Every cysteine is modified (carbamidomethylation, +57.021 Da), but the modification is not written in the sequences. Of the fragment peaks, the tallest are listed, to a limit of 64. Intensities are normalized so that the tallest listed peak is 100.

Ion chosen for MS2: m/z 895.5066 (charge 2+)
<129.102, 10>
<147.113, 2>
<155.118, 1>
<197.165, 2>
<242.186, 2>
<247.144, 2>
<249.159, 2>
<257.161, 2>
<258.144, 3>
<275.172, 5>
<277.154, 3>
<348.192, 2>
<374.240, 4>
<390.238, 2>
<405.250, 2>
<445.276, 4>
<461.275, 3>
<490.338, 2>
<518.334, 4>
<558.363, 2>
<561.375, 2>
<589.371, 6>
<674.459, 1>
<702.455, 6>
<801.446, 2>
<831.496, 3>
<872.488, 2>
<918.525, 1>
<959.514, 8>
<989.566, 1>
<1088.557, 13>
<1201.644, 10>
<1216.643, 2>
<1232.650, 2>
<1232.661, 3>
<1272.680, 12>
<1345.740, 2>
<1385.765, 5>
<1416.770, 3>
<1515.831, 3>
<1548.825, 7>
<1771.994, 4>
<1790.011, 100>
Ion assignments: 129.102: y1-H2O | 147.113: y1 | 242.186: b2 | 249.159: IY-CO internal | 257.161: y2-H2O | 258.144: y2-NH3 | 275.172: y2 | 277.154: IY internal | 348.192: YLA internal | 374.240: y3 | 390.238: IYL internal | 405.250: b3 | 445.276: y4 | 461.275: IYLA internal | 490.338: a4 | 518.334: b4 | 558.363: y5 | 561.375: a5 | 589.371: b5 | 674.459: a6 | 702.455: b6 | 801.446: y7 | 831.496: b7 | 872.488: y8 | 918.525: b8 | 959.514: y9 | 989.566: b9 | 1088.557: y10 | 1201.644: y11 | 1232.650: b11 | 1272.680: y12 | 1345.740: b12 | 1385.765: y13 | 1416.770: b13 | 1515.831: b14 | 1548.825: y14 | 1790.011: p
Potential peptides:
  KIYLAIESANELAVQK (confident)
Cleavages seen: 13 of 15 | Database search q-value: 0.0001 | Taxon: Homo sapiens | Neutral mass: 1788.999 Da

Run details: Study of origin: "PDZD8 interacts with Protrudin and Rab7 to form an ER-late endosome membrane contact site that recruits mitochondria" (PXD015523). Organism(s): Homo sapiens. DSP-crosslinked HCT116 lysates; antibody pull-down on protein G magnetic beads, on-column trypsin digestion, C18 StageTips; 50 cm PepMap column, 140 min gradient, Q Exactive Plus, data-dependent top-10 HCD; MaxQuant/Andromeda peak lists. The sample: strain: HCT116; material: cells; treatment: DSP crosslinking; extract: immunoprecipitation, on-bead tryptic digest. The peptides come from proteins digested with trypsin. Instrument of acquisition: Q Exactive Plus. Fragments with a clear isotope pattern were recalculated as singly charged ions.